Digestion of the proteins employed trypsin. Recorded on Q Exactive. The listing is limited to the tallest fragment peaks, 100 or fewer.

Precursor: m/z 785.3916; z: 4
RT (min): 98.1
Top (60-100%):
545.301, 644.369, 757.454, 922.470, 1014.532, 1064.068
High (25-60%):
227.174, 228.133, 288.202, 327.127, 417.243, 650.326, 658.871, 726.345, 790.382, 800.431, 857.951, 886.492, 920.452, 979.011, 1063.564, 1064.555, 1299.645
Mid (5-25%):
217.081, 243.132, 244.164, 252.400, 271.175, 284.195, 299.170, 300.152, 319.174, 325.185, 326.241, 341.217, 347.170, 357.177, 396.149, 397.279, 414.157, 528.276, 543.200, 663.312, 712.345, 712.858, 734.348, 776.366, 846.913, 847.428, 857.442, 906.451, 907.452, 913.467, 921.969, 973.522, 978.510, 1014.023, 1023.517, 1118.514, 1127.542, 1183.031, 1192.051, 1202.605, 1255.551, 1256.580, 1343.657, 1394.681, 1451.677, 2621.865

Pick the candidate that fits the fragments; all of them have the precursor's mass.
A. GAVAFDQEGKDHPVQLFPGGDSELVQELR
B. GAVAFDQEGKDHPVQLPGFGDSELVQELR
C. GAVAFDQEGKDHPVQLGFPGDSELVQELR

The answer is GAVAFDQEGKDHPVQLFPGGDSELVQELR, option A.

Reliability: secure
Identified fragments:
- 545.301: y4
- 644.369: y5
- 757.454: y6
- 327.127: int. PGGD
- 228.133: b3
- 288.202: y2
- 726.345: b14^2
- 790.382: b15^2
- 650.326: y12^2
- 920.452: b17^2
- 1299.645: y12
- 417.243: y3
- 886.492: y7
- 1202.605: y11
- 299.170: b4
- 846.913: b16^2
- 217.081: int. SE
- 1255.551: b12
- 973.522: y8
- 528.276: y4-NH3
- 414.157: int. PGGDS
- 1118.514: b11
- 543.200: int. PGGDSE
- 1451.677: b14
- 1183.031: b23-NH3^2
- 341.217: int. VQL
- 357.177: int. VQE
- 325.185: int. PVQ
- 271.175: y2-NH3
- 243.132: int. EL